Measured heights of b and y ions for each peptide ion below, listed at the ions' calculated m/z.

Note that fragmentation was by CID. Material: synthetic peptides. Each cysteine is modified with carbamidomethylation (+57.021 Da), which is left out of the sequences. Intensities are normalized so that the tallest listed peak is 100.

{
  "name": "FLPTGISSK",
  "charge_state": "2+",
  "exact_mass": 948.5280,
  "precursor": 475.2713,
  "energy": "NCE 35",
  "msms": [[234.145,3.0,"y2"],[261.160,35.0,"b2"],[345.195,67.0,"y7²⁺"],[491.282,1.0,"y5"],[689.383,100.0,"y7"]]
}

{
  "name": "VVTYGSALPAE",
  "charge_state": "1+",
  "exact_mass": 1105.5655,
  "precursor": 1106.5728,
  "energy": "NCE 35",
  "msms": [[429.234,3.8,"y4"],[644.325,2.5,"y7"],[678.346,12.7,"b7"],[791.430,100.0,"b8"],[807.388,2.5,"y8"],[888.483,2.5,"b9"],[908.436,5.1,"y9"],[959.520,10.1,"b10"]]
}

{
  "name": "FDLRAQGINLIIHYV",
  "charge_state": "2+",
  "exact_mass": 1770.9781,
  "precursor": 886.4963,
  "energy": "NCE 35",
  "msms": [[281.150,1.0,"y2"],[418.208,11.0,"y3"],[508.270,2.0,"b9²⁺"],[531.293,5.0,"y4"],[532.288,1.0,"b4"],[564.812,4.0,"b10²⁺"],[585.338,1.0,"y10²⁺"],[603.325,1.0,"b5"],[621.354,5.0,"b11²⁺"],[644.377,4.0,"y5"],[677.896,3.0,"b12²⁺"],[731.383,3.0,"b6"],[746.425,55.0,"b13²⁺"],[755.449,100.0,"y13²⁺"],[757.461,4.0,"y6"],[827.957,65.0,"b14²⁺"],[871.504,3.0,"y7"],[901.489,3.0,"b8"],[1015.532,2.0,"b9"],[1041.609,2.0,"y9"],[1128.616,5.0,"b10"],[1240.705,2.0,"y11"],[1241.700,18.0,"b11"],[1354.784,37.0,"b12"]]
}

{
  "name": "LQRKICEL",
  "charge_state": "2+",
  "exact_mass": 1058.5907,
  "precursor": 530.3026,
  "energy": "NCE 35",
  "msms": [[242.150,6.0,"b2"],[261.145,5.0,"y2"],[320.219,2.0,"b5²⁺"],[398.251,11.0,"b3"],[400.234,15.0,"b6²⁺"],[409.731,5.0,"y6²⁺"],[421.175,21.0,"y3"],[464.755,73.0,"b7²⁺"],[473.761,100.0,"y7²⁺"],[526.346,4.0,"b4"],[639.430,43.0,"b5"],[662.354,6.0,"y5"],[799.461,8.0,"b6"],[818.455,13.0,"y6"],[928.503,2.0,"b7"],[946.514,3.0,"y7"]]
}

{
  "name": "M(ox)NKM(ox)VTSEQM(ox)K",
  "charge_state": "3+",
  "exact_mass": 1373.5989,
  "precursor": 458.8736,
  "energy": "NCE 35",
  "msms": [[147.113,1.4,"y1"],[262.086,2.9,"b2"],[269.112,2.9,"b4²⁺"],[294.148,2.9,"y2"],[318.646,11.4,"b5²⁺"],[319.644,17.1,"y5²⁺"],[369.170,84.3,"b6²⁺"],[370.168,22.9,"y6²⁺"],[390.181,5.7,"b3"],[412.686,8.6,"b7²⁺"],[419.702,7.1,"y7²⁺"],[422.207,18.6,"y3"],[477.207,7.1,"b8²⁺"],[493.220,2.9,"y8²⁺"],[537.216,11.4,"b4"],[541.236,2.9,"b9²⁺"],[551.249,20.0,"y4"],[557.268,10.0,"y9²⁺"],[614.754,7.1,"b10²⁺"],[636.284,14.3,"b5"],[638.281,100.0,"y5"],[737.332,4.3,"b6"],[739.329,21.4,"y6"],[824.364,1.4,"b7"]]
}

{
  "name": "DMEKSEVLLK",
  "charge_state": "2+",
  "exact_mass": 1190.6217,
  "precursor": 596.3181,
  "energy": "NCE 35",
  "msms": [[247.075,14.0,"b2"],[260.197,15.0,"y2"],[373.281,13.0,"y3"],[376.117,13.0,"b3"],[408.763,11.0,"y7²⁺"],[466.723,3.0,"b8²⁺"],[472.349,23.0,"y4"],[473.284,27.0,"y8²⁺"],[504.212,4.0,"b4"],[523.265,1.0,"b9²⁺"],[538.805,89.0,"y9²⁺"],[601.392,4.0,"y5"],[688.424,100.0,"y6"],[720.287,10.0,"b6"],[816.519,63.0,"y7"],[819.355,17.0,"b7"],[932.439,36.0,"b8"],[945.562,37.0,"y8"],[1045.523,32.0,"b9"]]
}

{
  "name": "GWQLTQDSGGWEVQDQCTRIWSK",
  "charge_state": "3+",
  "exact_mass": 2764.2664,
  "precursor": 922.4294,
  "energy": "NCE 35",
  "msms": [[372.167,9.0,"b3"],[420.224,1.0,"y3"],[485.251,7.0,"b4"],[533.308,2.0,"y4"],[539.777,2.0,"y8²⁺"],[586.298,8.0,"b5"],[597.290,3.0,"y9²⁺"],[661.320,5.0,"y10²⁺"],[689.409,2.0,"y5"],[710.854,4.0,"y11²⁺"],[714.357,4.0,"b6"],[775.375,11.0,"y12²⁺"],[790.457,4.0,"y6"],[829.384,13.0,"b7"],[868.415,12.0,"y13²⁺"],[896.925,14.0,"y14²⁺"],[925.436,1.0,"y15²⁺"],[950.488,2.0,"y7"],[968.952,31.0,"y16²⁺"],[973.437,3.0,"b9"],[1026.466,58.0,"y17²⁺"],[1030.459,1.0,"b10"],[1078.546,3.0,"y8"],[1090.495,54.0,"y18²⁺"],[1116.990,2.0,"b19²⁺"],[1141.019,100.0,"y19²⁺"],[1173.532,6.0,"b20²⁺"],[1193.573,2.0,"y9"],[1197.561,81.0,"y20²⁺"],[1216.538,4.0,"b11"],[1261.590,16.0,"y21²⁺"],[1266.572,5.0,"b21²⁺"],[1310.088,2.0,"b22²⁺"],[1345.581,4.0,"b12"]]
}

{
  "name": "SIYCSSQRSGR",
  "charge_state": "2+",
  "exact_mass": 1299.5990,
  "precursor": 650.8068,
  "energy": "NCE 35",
  "msms": [[201.123,15.8,"b2"],[232.140,10.5,"y2"],[302.170,10.5,"y5²⁺"],[319.172,42.1,"y3"],[345.686,10.5,"y6²⁺"],[364.187,21.1,"b3"],[389.202,15.8,"y7²⁺"],[469.217,15.8,"y8²⁺"],[475.274,10.5,"y4"],[491.724,5.3,"b8²⁺"],[524.217,10.5,"b4"],[535.240,10.5,"b9²⁺"],[550.749,100.0,"y9²⁺"],[563.751,21.1,"b10²⁺"],[603.332,26.3,"y5"],[607.291,36.8,"y10²⁺"],[611.249,31.6,"b5"],[690.364,5.3,"y6"],[777.396,21.1,"y7"],[826.340,5.3,"b7"],[937.427,21.1,"y8"],[982.441,31.6,"b8"],[1100.490,15.8,"y9"],[1126.495,42.1,"b10"]]
}

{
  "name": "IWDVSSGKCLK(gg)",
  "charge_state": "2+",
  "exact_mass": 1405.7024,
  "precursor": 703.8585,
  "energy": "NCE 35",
  "msms": [[261.156,31.0,"y1"],[300.171,26.0,"b2"],[360.197,4.0,"y5²⁺"],[374.240,13.0,"y2"],[403.713,6.0,"y6²⁺"],[415.198,62.0,"b3"],[437.227,3.0,"b8²⁺"],[447.229,4.0,"y7²⁺"],[496.763,2.0,"y8²⁺"],[514.266,13.0,"b4"],[517.242,8.0,"b9²⁺"],[534.270,13.0,"y3"],[554.277,10.0,"y9²⁺"],[573.784,9.0,"b10²⁺"],[601.298,25.0,"b5"],[647.316,64.0,"y10²⁺"],[662.365,16.0,"y4"],[688.330,13.0,"b6"],[719.387,30.0,"y5"],[745.352,13.0,"b7"],[806.419,49.0,"y6"],[873.446,9.0,"b8"],[893.451,100.0,"y7"],[992.519,25.0,"y8"],[1033.477,10.0,"b9"],[1107.546,63.0,"y9"],[1146.561,51.0,"b10"],[1293.626,1.0,"y10"]]
}

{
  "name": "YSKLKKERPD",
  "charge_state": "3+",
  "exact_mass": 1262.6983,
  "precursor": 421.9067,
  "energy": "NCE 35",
  "msms": [[231.098,2.0,"y2"],[251.103,7.0,"b2"],[310.692,4.0,"b5²⁺"],[322.672,30.0,"y5²⁺"],[374.739,13.0,"b6²⁺"],[379.198,7.0,"b3"],[387.199,10.0,"y3"],[439.261,10.0,"b7²⁺"],[443.261,20.0,"y7²⁺"],[492.282,8.0,"b4"],[507.309,100.0,"y8²⁺"],[516.241,33.0,"y4"],[517.311,11.0,"b8²⁺"],[550.825,99.0,"y9²⁺"],[620.377,10.0,"b5"],[644.336,10.0,"y5"],[772.431,3.0,"y6"],[885.515,2.0,"y7"]]
}

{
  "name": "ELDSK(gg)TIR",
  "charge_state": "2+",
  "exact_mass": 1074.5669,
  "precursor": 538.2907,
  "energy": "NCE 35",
  "msms": [[175.119,39.0,"y1"],[243.134,14.0,"b2"],[288.203,36.0,"y2"],[316.198,3.0,"y4²⁺"],[344.169,3.0,"b5²⁺"],[358.161,4.0,"b3"],[359.714,77.0,"y5²⁺"],[389.251,100.0,"y3"],[417.227,57.0,"y6²⁺"],[445.193,8.0,"b4"],[473.769,20.0,"y7²⁺"],[631.389,34.0,"y4"],[687.331,7.0,"b5"],[718.421,43.0,"y5"],[788.378,5.0,"b6"],[833.448,84.0,"y6"],[901.463,13.0,"b7"]]
}

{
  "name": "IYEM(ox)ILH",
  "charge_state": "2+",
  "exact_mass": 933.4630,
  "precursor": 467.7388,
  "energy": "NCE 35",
  "msms": [[156.077,4.0,"y1"],[269.161,3.0,"y2"],[277.155,32.0,"b2"],[382.245,3.0,"y3"],[406.197,4.0,"b3"],[411.197,13.0,"y6²⁺"],[529.280,10.0,"y4"],[553.233,3.0,"b4"],[658.323,100.0,"y5"],[666.317,7.0,"b5"],[779.401,4.0,"b6"],[821.386,21.0,"y6"]]
}

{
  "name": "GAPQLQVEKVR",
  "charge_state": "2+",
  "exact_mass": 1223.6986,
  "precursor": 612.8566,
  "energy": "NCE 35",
  "msms": [[226.119,3.0,"b3"],[274.187,1.0,"y2"],[402.282,3.0,"y3"],[467.261,3.0,"b5"],[500.301,2.0,"y8²⁺"],[525.801,1.0,"b10²⁺"],[531.325,9.0,"y4"],[548.827,100.0,"y9²⁺"],[584.346,4.0,"y10²⁺"],[595.320,9.0,"b6"],[630.393,5.0,"y5"],[694.388,1.0,"b7"],[758.452,7.0,"y6"],[823.431,2.0,"b8"],[871.536,7.0,"y7"],[999.595,1.0,"y8"],[1050.594,1.0,"b10"],[1096.647,1.0,"y9"]]
}

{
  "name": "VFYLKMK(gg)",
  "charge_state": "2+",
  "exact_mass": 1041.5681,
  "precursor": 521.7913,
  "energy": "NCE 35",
  "msms": [[247.144,30.0,"b2"],[261.156,79.0,"y1"],[326.197,1.0,"b5²⁺"],[391.717,4.0,"b6²⁺"],[392.196,16.0,"y2"],[398.723,13.0,"y5²⁺"],[410.207,21.0,"b3"],[472.257,18.0,"y6²⁺"],[633.375,37.0,"y4"],[651.386,7.0,"b5"],[782.427,7.0,"b6"],[796.439,100.0,"y5"],[943.507,4.0,"y6"]]
}